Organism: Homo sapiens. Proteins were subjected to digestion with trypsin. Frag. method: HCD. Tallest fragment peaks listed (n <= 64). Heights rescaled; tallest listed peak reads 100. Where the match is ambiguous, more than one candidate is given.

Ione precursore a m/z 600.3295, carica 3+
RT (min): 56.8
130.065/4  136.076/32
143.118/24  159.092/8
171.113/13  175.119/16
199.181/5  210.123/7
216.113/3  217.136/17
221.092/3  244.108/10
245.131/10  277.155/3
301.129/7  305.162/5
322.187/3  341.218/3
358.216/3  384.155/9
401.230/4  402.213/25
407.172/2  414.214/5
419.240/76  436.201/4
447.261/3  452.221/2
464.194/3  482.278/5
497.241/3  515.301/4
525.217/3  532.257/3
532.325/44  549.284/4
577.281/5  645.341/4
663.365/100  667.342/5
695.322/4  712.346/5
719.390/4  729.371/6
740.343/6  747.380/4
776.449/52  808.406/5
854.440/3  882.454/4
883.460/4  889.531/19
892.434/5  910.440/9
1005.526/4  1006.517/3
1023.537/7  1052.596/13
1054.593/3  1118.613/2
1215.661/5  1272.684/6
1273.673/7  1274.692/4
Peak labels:
  175.119 y1 +R
  322.187 y2 +F
  419.240 y3 +P
  210.123 y3 2+
  532.325 y4 +L
  663.365 y5 +M
  776.449 y6 +I
  889.531 y7 +L
  1052.596 y8 +Y
  1215.661 y9 +Y
  1272.684 y10 +G
  171.113 b2 +GL
  341.218 b4 +LG
  747.380 b7 +WGY
  910.440 b8 +Y
  1023.537 b9 +L
  305.162 y2-NH3
  401.230 y3-H2O
  402.213 y3-NH3
  515.301 y4-NH3
  729.371 b7-H2O
  892.434 b8-H2O
  1005.526 b9-H2O
  1118.613 b10-H2O
  143.118 a2
  719.390 a7
  882.454 a8
  216.113 internal-GW-CO
  217.136 internal-IM-CO
  221.092 internal-GY
  244.108 internal-GW
  245.131 internal-IM
  277.155 internal-YL
  301.129 internal-GWG
  358.216 internal-LIM
  384.155 internal-GYY
  407.172 internal-WGY
  414.214 internal-LGWG
  464.194 internal-GWGY
  497.241 internal-GYYL
  136.076 Y immonium
  159.092 W immonium
  883.460 a8 M+1
Best match: GLLGWGYYLIMLPFR (very strong)
Chemical formula: C90H131N19O18S | Precursor error: +1.5 ppm | From protein: FAS-associated factor 2 (FAF2, Q96CS3) | Residues: 90-104 | Organism: Homo sapiens | Neutral mass: 1797.967 Da